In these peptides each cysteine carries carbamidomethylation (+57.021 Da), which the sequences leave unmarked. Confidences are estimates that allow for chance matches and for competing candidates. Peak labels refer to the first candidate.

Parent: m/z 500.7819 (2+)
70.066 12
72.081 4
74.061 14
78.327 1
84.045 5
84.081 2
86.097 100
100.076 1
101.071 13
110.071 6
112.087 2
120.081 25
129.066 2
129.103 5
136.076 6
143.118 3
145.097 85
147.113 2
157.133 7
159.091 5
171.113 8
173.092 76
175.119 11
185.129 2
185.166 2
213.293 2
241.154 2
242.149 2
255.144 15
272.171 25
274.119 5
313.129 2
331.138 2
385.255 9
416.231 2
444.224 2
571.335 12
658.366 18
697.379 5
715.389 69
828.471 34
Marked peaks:
175.12 y(1) +R
272.17 y(2) +P
385.26 y(3) +I
571.34 y(4) +W
658.37 y(5) +S
715.39 y(6) +G
828.47 y(7) +L
173.09 b(2) +TA
255.14 y(2)-NH3
697.38 y(6)-H2O
74.06 a(1)
145.10 a(2)
143.12 LG-CO internal
157.13 AL-CO internal
171.11 LG internal
185.13 AL internal
242.15 ALG internal
274.12 SW internal
313.13 GSW-H2O internal
331.14 GSW internal
444.22 LGSW internal
70.07 immonium P
86.10 immonium L/I
112.09 immonium R-NH3
159.09 immonium W
Proposed peptides: {"TALGSWIPR": 0.99}
Mods: none; Elemental formula: C46H73N13O12; Theoretical neutral mass: 999.5502 Da; Mass error: -0.9 ppm; Cleavages seen: 7 of 8; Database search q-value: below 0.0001; Neutral mass: 999.549 Da

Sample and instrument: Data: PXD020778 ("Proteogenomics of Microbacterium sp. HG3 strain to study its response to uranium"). The sample analysed here came from Microbacterium sp. The peptides come from proteins digested with trypsin. These spectra were measured on Q Exactive HF.